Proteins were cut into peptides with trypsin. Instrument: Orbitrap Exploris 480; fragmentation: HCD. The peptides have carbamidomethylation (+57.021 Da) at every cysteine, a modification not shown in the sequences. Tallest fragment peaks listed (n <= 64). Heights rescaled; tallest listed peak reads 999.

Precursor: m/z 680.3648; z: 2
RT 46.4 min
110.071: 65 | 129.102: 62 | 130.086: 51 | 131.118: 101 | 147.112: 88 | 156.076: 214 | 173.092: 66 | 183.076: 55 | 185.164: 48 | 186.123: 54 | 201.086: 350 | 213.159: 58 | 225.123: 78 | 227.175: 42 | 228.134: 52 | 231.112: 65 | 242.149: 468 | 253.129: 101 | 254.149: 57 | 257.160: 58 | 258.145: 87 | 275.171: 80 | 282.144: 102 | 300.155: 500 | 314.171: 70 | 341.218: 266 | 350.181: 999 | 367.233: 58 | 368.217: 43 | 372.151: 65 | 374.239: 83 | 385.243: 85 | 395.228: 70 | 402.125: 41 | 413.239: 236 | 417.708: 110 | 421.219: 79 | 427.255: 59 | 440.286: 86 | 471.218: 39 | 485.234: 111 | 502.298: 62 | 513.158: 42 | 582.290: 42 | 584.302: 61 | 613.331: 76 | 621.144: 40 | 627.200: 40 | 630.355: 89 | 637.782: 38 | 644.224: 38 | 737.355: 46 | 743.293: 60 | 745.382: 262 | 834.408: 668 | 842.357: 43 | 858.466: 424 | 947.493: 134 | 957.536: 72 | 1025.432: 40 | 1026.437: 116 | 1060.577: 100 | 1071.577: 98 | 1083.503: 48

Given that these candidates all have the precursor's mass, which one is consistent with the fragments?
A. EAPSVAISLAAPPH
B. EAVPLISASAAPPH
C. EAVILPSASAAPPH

EAVILPSASAAPPH, choice C.

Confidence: very high
Annotation: imm. H = 110.071, y1 = 156.076, a2 = 173.092, b2-H2O = 183.076, internal VI-CO = 185.164, b2 = 201.086, internal VI = 213.159, internal IL = 227.175, y2 = 253.129, b3-H2O = 282.144, b3 = 300.155, y3 = 350.181, a4 = 385.243, b4-H2O = 395.228, b4 = 413.239, y9(2+) = 417.708, y4 = 421.219, internal PSASAA = 485.234, y8 = 737.355, y9 = 834.408, y10 = 947.493, y11 = 1060.577